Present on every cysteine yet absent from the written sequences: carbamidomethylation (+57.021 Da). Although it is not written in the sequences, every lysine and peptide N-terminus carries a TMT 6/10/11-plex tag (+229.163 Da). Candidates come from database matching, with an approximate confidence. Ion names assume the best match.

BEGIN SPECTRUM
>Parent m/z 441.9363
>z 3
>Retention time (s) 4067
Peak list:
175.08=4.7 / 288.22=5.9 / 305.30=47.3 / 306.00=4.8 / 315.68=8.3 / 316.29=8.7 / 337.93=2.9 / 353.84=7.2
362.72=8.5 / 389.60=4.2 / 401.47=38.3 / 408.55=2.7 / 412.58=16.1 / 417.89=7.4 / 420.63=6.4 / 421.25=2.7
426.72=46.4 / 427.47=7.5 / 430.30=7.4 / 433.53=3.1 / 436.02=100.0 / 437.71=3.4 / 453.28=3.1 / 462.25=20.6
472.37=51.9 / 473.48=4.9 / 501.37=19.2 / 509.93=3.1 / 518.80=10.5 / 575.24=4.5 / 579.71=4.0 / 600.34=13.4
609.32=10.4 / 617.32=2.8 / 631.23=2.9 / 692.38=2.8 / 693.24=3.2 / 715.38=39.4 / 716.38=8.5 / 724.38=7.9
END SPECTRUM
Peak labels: y1 = 175.08, y2 = 288.22, y5++ = 305.30, y6++ = 362.72, y3 = 401.47, y7++ = 412.58, b6++ = 426.72, b2 = 430.30, precursor-H2O+++ = 436.02, b7-H2O++ = 453.28, b7++ = 462.25, y4 = 472.37, y4 isotope = 473.48, b3 = 501.37, b8++ = 518.80, b4 = 600.34, y5 = 609.32, b5 = 715.38, b5 isotope = 716.38, y6 = 724.38
Proposed peptide: TVAVDHAILR
Probability: 99%
Elemental formula: C56[13C]4H103N16[15N]O16
Bond coverage: 8 of 9
From protein: Xaa-Pro dipeptidase (PAPYR_15, A0ABQ8V168)
Residues: 173-182
Species: Paratrimastix pyriformis
Precursor neutral mass: 1322.787 Da
Peptide ends: one end was not made by the enzyme

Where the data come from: The material is from Paratrimastix pyriformis. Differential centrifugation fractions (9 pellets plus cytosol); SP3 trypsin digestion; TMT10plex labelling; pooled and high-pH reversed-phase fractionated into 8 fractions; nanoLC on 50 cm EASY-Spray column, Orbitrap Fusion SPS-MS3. Peptides were generated by digestion with trypsin. MS2 spectra: CID, acquired on Orbitrap Fusion. The fragment scans are low resolution (about ±0.5 m/z).